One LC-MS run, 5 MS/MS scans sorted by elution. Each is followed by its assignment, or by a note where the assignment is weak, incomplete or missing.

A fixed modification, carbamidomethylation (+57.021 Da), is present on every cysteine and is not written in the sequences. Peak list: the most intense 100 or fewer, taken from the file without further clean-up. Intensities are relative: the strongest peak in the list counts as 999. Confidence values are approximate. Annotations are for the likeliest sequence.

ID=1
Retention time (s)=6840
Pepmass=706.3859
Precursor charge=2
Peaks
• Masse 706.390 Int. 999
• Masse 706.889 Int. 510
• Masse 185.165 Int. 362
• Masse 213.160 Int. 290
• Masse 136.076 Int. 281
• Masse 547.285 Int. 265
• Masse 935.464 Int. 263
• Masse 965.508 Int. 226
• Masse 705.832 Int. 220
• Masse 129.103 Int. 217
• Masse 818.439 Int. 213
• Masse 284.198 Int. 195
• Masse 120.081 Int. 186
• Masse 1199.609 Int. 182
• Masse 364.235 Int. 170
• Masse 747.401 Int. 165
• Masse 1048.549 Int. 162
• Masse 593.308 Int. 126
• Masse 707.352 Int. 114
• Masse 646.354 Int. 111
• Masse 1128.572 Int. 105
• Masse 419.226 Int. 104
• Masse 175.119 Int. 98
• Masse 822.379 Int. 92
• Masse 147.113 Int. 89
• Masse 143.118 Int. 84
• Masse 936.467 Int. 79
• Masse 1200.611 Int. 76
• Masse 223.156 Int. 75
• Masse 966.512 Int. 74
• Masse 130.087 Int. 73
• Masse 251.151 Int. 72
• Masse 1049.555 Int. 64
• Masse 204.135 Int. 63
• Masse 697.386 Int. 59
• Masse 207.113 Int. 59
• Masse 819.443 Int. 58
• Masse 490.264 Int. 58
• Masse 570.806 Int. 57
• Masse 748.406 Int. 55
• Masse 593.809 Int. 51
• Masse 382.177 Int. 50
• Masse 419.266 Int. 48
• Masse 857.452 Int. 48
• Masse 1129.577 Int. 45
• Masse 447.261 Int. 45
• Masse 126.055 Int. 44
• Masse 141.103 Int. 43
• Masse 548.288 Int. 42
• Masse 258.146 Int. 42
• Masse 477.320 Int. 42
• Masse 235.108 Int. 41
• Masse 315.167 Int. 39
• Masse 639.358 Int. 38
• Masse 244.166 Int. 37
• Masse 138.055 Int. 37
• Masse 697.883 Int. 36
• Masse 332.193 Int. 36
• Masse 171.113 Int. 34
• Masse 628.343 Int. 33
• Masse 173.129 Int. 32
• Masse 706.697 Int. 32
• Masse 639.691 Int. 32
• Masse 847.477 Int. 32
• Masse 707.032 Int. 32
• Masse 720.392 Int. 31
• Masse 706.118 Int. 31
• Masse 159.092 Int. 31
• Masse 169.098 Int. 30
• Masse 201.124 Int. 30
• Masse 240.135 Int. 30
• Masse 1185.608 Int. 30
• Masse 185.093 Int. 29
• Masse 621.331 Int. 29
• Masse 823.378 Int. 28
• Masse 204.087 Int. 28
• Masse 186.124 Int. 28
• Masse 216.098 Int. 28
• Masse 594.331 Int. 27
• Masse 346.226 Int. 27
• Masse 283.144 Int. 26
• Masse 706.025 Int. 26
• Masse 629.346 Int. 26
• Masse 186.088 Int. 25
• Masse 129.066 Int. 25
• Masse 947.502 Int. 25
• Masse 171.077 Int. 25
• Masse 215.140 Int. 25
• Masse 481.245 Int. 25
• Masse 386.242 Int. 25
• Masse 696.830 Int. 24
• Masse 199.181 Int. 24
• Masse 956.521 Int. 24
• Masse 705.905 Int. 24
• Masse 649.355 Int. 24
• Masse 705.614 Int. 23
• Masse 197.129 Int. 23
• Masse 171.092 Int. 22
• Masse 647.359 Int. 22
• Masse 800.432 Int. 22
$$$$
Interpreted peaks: y1 (175.119), y8 (822.379), y9 (935.464), y10 (1048.549), y11 (1185.608), y11++ (593.308), b3 (364.235), b4 (477.320), b3-H2O (346.226), a2 (199.181), prec-H2O++ (697.386), prec++ (706.390), y11++ M+1 (593.809), prec-H2O++ M+1 (697.883), prec++ M+1 (706.889), y8 M+1 (823.378), y9 M+1 (936.467), y10 M+1 (1049.555)
Best candidate: LLHIIDSGVGMTR
Estimated confidence: medium

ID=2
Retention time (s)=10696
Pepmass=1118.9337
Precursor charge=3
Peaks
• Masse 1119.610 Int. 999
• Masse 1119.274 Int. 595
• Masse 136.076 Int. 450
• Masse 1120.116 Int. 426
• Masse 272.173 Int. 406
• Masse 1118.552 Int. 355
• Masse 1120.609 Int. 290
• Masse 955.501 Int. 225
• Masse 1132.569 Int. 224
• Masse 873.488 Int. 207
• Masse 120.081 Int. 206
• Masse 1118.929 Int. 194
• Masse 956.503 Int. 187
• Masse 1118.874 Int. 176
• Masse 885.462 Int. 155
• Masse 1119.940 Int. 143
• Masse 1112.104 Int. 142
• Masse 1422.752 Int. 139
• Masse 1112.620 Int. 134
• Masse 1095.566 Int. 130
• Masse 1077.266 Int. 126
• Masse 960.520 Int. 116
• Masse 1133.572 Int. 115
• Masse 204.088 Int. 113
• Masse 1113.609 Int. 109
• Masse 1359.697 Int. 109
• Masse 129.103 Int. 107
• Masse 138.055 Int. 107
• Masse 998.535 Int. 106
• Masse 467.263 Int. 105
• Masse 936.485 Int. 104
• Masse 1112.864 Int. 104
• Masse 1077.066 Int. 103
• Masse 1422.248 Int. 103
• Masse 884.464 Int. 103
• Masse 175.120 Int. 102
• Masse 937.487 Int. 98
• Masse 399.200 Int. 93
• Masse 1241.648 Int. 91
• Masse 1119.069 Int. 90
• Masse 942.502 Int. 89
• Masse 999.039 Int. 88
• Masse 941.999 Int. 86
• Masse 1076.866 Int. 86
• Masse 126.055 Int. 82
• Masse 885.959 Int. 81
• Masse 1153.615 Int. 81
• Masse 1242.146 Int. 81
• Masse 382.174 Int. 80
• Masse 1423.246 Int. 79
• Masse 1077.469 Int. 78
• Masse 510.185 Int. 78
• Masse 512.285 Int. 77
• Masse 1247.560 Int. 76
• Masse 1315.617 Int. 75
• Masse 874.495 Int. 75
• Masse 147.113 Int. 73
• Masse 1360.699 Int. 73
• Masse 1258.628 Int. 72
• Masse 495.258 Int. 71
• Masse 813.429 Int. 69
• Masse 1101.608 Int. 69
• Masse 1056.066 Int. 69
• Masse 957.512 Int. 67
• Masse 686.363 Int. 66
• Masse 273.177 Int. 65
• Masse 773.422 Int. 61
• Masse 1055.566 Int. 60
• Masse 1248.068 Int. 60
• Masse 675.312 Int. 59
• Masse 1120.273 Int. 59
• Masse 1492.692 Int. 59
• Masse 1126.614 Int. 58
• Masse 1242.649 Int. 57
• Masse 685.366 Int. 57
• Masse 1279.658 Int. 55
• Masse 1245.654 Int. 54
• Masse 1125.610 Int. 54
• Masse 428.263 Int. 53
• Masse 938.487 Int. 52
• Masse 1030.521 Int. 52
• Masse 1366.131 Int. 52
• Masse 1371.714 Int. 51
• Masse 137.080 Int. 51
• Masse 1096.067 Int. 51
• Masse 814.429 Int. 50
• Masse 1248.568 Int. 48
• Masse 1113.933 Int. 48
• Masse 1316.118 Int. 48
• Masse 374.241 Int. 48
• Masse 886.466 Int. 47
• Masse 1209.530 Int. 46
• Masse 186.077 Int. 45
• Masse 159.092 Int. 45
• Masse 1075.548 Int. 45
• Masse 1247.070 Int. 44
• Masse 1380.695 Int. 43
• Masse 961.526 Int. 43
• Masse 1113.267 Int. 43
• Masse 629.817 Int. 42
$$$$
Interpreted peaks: y1 (147.113), y8 (873.488), y9 (960.520), y10 (1075.548), y11 (1132.569), y12 (1245.654), y13 (1359.697), y26++ (1422.248), b5 (399.200), b6 (512.285), b17++ (885.462), b18++ (941.999), b19++ (998.535), b20++ (1055.566), b21++ (1112.104), b24++ (1241.648), y1-H2O (129.103), b5-NH3 (382.174), b6-NH3 (495.258), prec+++ (1118.929), F immonium (120.081), y8 M+1 (874.495), b17++ M+1 (885.959), b17++ M+2 (886.466), b18++ M+1 (942.502), y9 M+1 (961.526), b19++ M+1 (999.039), b20++ M+1 (1056.066), y11 M+1 (1133.572), b24++ M+1 (1242.146), b24++ M+2 (1242.649), y13 M+1 (1360.699), y26++ M+1 (1422.752), y26++ M+2 (1423.246)
Best candidate: GAGNVIPPHATLHFEVELINIGDSPPATNVFK
Estimated confidence: fairly high
Bond coverage: 11 of 31
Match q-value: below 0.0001
Probably co-isolated: FGNEINPDGSYTYFYETNNGIAAQEQGVPR, charge 3, m/z 1117.85; its peaks: y1 (175.120), y2 (272.173), y4 (428.263), b6 (675.312), y6 (685.366), y7 (813.429), y8 (884.464), y9 (955.501), y11 (1125.610)

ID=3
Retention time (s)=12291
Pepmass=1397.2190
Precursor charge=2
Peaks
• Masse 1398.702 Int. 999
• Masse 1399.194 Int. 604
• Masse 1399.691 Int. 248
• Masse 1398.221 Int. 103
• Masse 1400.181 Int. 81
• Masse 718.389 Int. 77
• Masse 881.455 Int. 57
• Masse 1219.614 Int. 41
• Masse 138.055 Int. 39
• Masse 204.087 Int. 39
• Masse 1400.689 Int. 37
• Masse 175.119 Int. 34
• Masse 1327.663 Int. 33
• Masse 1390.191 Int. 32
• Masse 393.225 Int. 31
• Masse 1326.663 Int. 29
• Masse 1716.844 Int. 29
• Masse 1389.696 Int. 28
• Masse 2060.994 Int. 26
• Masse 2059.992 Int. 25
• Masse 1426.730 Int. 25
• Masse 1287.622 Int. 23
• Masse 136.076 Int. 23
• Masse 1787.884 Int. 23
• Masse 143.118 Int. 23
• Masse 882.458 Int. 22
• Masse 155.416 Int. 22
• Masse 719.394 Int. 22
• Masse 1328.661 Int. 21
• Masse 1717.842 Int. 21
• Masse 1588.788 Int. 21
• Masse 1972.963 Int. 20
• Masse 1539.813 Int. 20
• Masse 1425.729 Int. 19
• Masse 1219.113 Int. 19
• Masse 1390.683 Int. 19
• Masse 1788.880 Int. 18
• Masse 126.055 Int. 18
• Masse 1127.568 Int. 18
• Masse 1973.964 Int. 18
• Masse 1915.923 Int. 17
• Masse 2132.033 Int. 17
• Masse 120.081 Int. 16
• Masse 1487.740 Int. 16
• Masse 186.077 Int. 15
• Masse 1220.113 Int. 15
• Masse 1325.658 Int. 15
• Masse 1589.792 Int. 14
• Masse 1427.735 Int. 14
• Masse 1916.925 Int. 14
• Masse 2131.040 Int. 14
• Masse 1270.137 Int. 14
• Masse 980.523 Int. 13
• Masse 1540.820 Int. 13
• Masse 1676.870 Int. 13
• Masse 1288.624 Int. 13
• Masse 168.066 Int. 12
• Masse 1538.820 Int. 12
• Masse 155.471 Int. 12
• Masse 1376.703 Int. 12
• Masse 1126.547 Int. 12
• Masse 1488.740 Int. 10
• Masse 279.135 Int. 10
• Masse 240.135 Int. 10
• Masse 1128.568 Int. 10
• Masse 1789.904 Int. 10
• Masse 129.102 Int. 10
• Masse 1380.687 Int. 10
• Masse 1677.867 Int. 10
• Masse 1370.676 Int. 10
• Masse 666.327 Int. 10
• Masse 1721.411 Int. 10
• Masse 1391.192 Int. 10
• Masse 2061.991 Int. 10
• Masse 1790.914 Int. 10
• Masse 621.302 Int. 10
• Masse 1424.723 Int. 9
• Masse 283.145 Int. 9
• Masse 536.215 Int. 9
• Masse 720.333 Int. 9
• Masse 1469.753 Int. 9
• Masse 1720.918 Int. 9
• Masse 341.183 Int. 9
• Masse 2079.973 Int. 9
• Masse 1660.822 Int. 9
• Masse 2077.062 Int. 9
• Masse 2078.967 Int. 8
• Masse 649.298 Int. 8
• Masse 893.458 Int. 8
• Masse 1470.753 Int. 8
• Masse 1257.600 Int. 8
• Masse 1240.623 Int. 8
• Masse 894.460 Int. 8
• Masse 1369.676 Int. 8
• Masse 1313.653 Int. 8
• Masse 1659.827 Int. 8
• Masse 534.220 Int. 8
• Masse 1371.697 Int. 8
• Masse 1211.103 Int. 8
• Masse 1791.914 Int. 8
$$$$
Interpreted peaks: y1 (175.119), y12 (1126.547), y16 (1424.723), y25++ (1219.113), b12 (1369.676), b13 (1426.730), b17-H2O (1720.918), y25++ M+1 (1219.614), y25++ M+2 (1220.113), b12 M+1 (1370.676), b13 M+1 (1427.735)
Best candidate: ELNLDESKLNVNGGAIAM(+15.99)GHPVGASGAR
Estimated confidence: very low

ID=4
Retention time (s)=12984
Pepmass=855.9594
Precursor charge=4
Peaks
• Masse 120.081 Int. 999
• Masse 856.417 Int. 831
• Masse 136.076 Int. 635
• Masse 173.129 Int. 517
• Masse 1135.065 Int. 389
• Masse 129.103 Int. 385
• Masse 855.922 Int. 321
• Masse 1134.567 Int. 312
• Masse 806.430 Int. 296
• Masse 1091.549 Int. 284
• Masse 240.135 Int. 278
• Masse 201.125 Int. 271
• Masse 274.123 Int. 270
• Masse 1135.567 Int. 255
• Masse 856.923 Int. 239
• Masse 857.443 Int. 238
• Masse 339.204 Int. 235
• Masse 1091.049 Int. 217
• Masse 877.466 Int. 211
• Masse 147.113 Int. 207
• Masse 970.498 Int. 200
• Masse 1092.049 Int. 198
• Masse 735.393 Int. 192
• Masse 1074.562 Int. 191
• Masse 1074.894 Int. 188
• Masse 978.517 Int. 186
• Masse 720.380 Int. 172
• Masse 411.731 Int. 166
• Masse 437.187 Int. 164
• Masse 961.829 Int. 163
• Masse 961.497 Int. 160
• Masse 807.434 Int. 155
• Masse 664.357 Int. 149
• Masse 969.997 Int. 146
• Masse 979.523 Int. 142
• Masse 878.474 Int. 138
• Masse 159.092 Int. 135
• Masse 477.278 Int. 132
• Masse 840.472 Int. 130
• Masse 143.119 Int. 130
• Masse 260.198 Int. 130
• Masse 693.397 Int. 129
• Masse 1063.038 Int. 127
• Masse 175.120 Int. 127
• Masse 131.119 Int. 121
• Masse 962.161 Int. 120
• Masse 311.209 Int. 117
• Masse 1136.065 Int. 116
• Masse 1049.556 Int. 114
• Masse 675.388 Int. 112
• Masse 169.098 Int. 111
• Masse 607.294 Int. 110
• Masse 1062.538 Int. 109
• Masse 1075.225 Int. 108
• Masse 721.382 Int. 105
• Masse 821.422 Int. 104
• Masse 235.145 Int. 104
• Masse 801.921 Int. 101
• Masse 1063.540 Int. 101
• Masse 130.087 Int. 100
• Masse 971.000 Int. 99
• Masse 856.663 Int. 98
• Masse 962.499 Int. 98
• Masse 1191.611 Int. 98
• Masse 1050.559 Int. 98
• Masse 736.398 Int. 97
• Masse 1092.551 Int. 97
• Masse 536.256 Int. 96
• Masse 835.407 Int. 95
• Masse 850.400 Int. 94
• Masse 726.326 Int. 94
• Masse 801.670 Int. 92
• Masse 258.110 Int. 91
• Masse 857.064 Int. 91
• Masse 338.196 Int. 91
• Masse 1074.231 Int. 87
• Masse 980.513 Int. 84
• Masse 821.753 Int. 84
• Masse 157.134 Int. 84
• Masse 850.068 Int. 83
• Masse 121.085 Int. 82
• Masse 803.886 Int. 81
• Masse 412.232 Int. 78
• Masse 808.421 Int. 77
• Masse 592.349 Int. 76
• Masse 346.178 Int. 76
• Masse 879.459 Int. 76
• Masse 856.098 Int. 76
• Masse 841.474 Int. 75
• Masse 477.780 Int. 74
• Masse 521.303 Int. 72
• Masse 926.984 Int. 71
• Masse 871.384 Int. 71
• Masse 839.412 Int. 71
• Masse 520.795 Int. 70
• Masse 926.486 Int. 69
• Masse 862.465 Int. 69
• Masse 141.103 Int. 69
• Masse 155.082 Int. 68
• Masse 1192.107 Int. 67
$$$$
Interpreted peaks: y1 (147.113), y2 (260.198), y17++ (926.486), y18++ (969.997), y20++ (1062.538), y21++ (1091.049), y22++ (1134.567), y28+++ (961.497), y32+++ (1074.231), b2 (201.125), b8 (693.397), y1-H2O (129.103), y1-NH3 (130.087), b8-H2O (675.388), a2 (173.129), PAA internal (240.135), VPAA internal (339.204), F immonium (120.081), F immonium M+1 (121.085), y17++ M+1 (926.984), y28+++ M+1 (961.829), y28+++ M+2 (962.161), y28+++ M+3 (962.499), y18++ M+1 (970.498), y18++ M+2 (971.000), y20++ M+1 (1063.038), y20++ M+2 (1063.540), y32+++ M+1 (1074.562), y32+++ M+2 (1074.894), y32+++ M+3 (1075.225), y21++ M+1 (1091.549), y21++ M+2 (1092.049), y21++ M+3 (1092.551), y22++ M+1 (1135.065), y22++ M+2 (1135.567), y22++ M+3 (1136.065)
Best candidate: TVPAAVPGVTFLSGGQSEEEASVHLNAINAVDLK
Estimated confidence: fairly high
Bond coverage: 10 of 33
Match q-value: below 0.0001
Probably co-isolated: LCYVALDFEQEM(+15.99)ATAAASTSLEK, charge 3, m/z 855.40; its peaks: b2 (274.123), b3 (437.187), b4 (536.256), b5 (607.294), y6 (664.357), b6 (720.380), y7 (735.393), y8 (806.430), b7 (835.407), y9 (877.466), y10 (978.517), y11 (1049.556)

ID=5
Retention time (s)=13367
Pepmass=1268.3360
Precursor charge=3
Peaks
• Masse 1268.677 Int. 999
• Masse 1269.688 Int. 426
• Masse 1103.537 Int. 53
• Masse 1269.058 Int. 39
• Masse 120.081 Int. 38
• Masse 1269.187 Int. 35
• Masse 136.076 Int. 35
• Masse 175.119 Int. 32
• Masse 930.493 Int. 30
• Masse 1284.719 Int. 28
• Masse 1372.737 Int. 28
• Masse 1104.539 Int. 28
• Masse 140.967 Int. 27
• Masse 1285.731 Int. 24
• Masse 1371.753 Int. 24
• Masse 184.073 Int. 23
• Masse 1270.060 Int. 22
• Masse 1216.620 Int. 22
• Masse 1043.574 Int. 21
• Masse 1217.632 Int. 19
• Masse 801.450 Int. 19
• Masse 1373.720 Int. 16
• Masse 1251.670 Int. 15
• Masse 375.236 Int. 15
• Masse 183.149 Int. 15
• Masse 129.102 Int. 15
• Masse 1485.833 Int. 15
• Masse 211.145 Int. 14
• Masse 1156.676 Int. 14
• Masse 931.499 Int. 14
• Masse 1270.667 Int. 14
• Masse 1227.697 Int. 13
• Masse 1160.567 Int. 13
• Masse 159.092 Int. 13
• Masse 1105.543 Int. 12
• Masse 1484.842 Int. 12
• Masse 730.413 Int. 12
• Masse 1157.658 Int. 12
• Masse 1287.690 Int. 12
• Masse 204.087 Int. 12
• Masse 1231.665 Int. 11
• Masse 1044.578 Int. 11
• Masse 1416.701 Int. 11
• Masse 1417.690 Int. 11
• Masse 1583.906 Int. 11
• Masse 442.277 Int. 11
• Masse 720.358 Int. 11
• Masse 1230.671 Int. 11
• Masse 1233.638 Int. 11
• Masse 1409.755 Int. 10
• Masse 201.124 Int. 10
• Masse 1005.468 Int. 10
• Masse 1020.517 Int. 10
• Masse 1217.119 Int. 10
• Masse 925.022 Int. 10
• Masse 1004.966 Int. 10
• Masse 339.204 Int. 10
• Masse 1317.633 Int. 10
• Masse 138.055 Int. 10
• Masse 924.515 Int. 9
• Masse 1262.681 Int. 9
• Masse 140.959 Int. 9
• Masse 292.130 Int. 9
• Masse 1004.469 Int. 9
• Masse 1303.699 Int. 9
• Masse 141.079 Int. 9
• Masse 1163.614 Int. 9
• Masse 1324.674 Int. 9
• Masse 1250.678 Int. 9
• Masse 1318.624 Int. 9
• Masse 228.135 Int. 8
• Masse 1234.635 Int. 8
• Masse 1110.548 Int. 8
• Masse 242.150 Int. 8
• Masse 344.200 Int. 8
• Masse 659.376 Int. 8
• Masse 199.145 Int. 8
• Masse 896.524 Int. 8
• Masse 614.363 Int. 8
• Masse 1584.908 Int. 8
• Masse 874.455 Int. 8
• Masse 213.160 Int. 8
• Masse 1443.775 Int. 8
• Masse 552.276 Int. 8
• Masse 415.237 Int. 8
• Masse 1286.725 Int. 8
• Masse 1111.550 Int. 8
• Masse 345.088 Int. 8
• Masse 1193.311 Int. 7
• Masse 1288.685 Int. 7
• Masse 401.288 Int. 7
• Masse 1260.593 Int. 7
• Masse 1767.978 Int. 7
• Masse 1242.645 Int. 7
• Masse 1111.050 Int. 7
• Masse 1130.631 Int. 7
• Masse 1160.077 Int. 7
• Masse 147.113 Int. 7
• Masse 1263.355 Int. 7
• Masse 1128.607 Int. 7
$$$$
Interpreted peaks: y1 (175.119), y3 (401.288), y5 (659.376), y6 (730.413), y7 (801.450), y8 (930.493), y9 (1043.574), y10 (1156.676), y11 (1227.697), y11++ (614.363), y12 (1284.719), y13 (1371.753), y14 (1484.842), y15 (1583.906), b3 (344.200), b8 (874.455), b12 (1317.633), b13 (1416.701), GAL internal (242.150), MVLA internal (415.237), F immonium (120.081), y8 M+1 (931.499), y9 M+1 (1044.578), y12 M+1 (1285.731), y12 M+2 (1286.725), y14 M+1 (1485.833), y15 M+1 (1584.908)
Best candidate: LMVLASQMQDAEVGDGTNFVIVLSGALLEAAEELLR
Estimated confidence: high
Bond coverage: 17 of 35
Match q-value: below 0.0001
Source protein: T-complex protein 1 subunit theta (791084, A1YM11)

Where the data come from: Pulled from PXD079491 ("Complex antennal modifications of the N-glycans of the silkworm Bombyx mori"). Organism: Bombyx mori. The study characterises the N-glycome and N-glycoproteome of the silkworm Bombyx mori larvae and pupae, including virus-susceptible and virus-resistant strains, and finds glucuronylated and phosphorylcholine-modified glycans. The deposited run is a HILIC-enriched tryptic glycopeptide sample used to identify which proteins carry these glycans. Sample conditions: extract: HILIC glycopeptide enrichment, trypsin in-solution digest. The digesting enzyme was trypsin. The peptide ions were fragmented by HCD; the mass spectrometer was Q Exactive HF.